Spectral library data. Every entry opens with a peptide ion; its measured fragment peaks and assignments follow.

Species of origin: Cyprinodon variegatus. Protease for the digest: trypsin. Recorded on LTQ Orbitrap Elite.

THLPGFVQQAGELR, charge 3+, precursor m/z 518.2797
101.0694: 11 <Q immonium>, 110.0713: 6 <H immonium>, 120.0807: 27 <F immonium>, 155.0813: 12 <int. PG>, 156.1133: 6, 158.0924: 10 <y1-17>, 167.0926: 5, 175.1190: 26 <y1>, 187.0715: 13 <int. GE>, 195.0880: 10
211.1189: 9 <a2>, 221.1033: 6 <b2-18>, 222.0875: 10, 230.1704: 7, 239.1139: 100 <b2>, 240.0980: 8 <int. AGE-18>, 251.2481: 6, 253.2422: 6, 255.2484: 9, 258.1088: 10 <int. AGE>
271.1763: 12 <y2-17>, 288.2029: 33 <y2>, 302.1498: 13 <int. PGF>, 311.1356: 5, 322.1878: 7, 352.1980: 77 <b3>, 376.1979: 6, 387.2396: 6, 429.0895: 10, 474.2669: 28 <y4>
506.2720: 20 <b5>, 540.2564: 6, 545.3043: 33 <y5>, 625.3469: 12 <a6>, 653.3402: 22 <b6>, 656.3353: 16 <y6-17>, 673.3632: 29 <y6>, 767.3690: 7, 784.3948: 19 <y7-17>, 801.4198: 15 <y7>
Chance of being right: 99%

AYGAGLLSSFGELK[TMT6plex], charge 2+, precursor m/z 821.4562
120.0807: 11 <F immonium>, 136.0760: 56 <Y immonium>, 186.0873: 26 <int. GAG>, 207.1130: 56 <a2>, 221.0923: 18 <int. YG>, 230.1704: 65 <whole tag>, 235.1079: 38 <b2>, 242.1509: 13 <int. AGL>, 247.1088: 9, 251.2479: 65
255.2487: 87, 255.2611: 100, 257.1247: 23, 257.2549: 25, 257.2681: 39, 261.2691: 20, 268.1663: 9, 271.1763: 26, 275.1756: 36, 292.1294: 61 <b3>
299.1716: 23 <int. GAGL>, 303.1719: 10, 304.1293: 18, 342.2133: 15, 349.1521: 11 <int. YGAG>, 360.1926: 26, 375.1667: 15, 376.2762: 70 <y1>, 392.1946: 13 <a5>, 417.2131: 12
420.1888: 12 <b5>, 429.0886: 25, 431.2286: 14, 434.2401: 12, 489.3601: 57 <y2>, 618.4015: 10 <y3>, 675.4244: 61 <y4>, 909.5258: 35 <y6>, 996.5554: 57 <y7>, 1109.6420: 26 <y8>
Chance of being right: 99%

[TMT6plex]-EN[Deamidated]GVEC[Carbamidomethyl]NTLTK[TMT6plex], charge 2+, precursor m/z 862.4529
173.1500: 4, 186.1534: 4, 188.1600: 4, 230.1703: 42 <whole tag>, 251.2477: 71, 253.2420: 56, 255.2486: 100, 255.2610: 38, 257.2556: 20, 257.2679: 27
261.2689: 23, 331.2192: 4 <a1>, 359.2128: 9 <b1>, 376.2758: 15 <y1>, 429.0883: 14, 445.7373: 4, 474.2399: 16 <b2>, 477.3243: 9 <y2>, 531.2603: 13 <b3>, 590.4077: 5 <y3>
602.3344: 11 <a4>, 630.3320: 10 <b4>, 731.3774: 5 <a5>, 737.4233: 4, 759.3694: 10 <b5>, 919.3983: 10 <b6>, 945.9454: 4, 1033.4443: 9 <b7>, 1112.1434: 4, 1116.4816: 5 <b8-18>
1134.4966: 4 <b8>, 1248.5814: 6, 1504.3386: 4, 1511.9230: 4, 1546.8364: 4, 1551.7451: 4, 1568.7621: 13, 1625.7368: 4, 1638.1565: 4, 1723.8958: 34 <precursor>
Chance of being right: 99%

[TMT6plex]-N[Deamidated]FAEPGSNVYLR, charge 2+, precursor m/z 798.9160
136.0758: 20 <Y immonium>, 141.1028: 9, 155.0820: 10, 158.0924: 9 <y1-17>, 175.1188: 33 <y1>, 186.1535: 10, 209.4501: 9, 230.1704: 49 <whole tag>, 248.1812: 29, 251.2478: 75
255.2488: 100, 255.2612: 55, 257.2551: 25, 257.2680: 21, 259.2623: 16, 261.2691: 12, 273.2126: 24, 345.1971: 59 <b1>, 356.1579: 13 <int. PGSN>, 427.2310: 13
429.0877: 38, 492.2661: 23 <b2>, 664.3506: 14 <a4>, 692.3446: 50 <b4>, 842.3341: 10, 905.4861: 60 <y8>, 907.4742: 10, 976.4921: 10, 1047.4919: 16 <b8>, 1068.2413: 10
1118.9530: 17, 1146.5702: 11 <b9>, 1197.1036: 13, 1206.1230: 11, 1247.7002: 13, 1252.6326: 60 <y11>, 1406.8062: 13, 1407.3445: 13, 1441.6857: 29, 1482.5181: 12
Chance of being right: 99%